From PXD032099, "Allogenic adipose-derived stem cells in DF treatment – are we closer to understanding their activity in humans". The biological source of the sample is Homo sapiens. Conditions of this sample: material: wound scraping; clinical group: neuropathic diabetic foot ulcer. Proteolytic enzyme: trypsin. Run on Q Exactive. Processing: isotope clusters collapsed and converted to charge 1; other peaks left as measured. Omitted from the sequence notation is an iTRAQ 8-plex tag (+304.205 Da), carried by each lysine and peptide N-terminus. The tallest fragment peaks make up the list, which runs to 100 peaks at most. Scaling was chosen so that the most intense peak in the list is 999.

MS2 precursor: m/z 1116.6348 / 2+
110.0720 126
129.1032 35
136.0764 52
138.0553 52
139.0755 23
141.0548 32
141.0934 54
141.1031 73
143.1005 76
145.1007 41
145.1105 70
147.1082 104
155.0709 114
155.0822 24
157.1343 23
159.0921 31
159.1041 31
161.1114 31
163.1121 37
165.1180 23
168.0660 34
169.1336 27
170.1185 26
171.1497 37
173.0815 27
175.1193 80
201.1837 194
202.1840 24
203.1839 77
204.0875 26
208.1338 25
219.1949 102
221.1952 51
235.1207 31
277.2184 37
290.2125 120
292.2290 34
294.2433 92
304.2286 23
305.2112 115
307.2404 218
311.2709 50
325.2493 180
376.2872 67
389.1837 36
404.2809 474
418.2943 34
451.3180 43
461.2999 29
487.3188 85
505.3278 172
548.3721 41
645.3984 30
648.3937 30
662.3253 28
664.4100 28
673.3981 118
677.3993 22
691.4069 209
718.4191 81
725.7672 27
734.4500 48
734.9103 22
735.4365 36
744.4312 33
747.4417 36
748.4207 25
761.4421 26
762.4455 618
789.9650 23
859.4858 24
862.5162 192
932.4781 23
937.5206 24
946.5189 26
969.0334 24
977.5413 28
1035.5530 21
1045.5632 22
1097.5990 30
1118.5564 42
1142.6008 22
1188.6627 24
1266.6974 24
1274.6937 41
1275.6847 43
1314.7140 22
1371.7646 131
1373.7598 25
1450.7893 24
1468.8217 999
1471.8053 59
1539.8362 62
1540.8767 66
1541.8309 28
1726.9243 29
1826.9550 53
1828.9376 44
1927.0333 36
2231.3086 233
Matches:
#1 VTWAPPPSIDLTNFLVR via the M+2 peak (confidence 0.90)
Share of listed intensity explained: 49%; Cleavages seen: 9 of 16; From protein: Fibronectin (FN1, P02751); Neutral mass: 2231.255 Da (M+2 peak); Residues the ladder does not order: P7-I9, L11-V16
Fragment ions: 159.0921 (Imm-W), 175.1193 (y1), 305.2112 (cleaved tag), 376.2872 (a1), 404.2809 (b1), 487.3188 (b2-H2O), 505.3278 (b2), 673.3981 (b3-H2O), 691.4069 (b3), 734.4500 (a4), 734.9103 (y13++), 744.4312 (b4-H2O), 762.4455 (b4), 859.4858 (b5), 862.5162 (y7), 977.5413 (y8), 1274.6937 (y11), 1275.6847 (y11 13C), 1371.7646 (y12), 1450.7893 (y13-H2O), 1468.8217 (y13), 1539.8362 (y14), 1826.9550 (y16)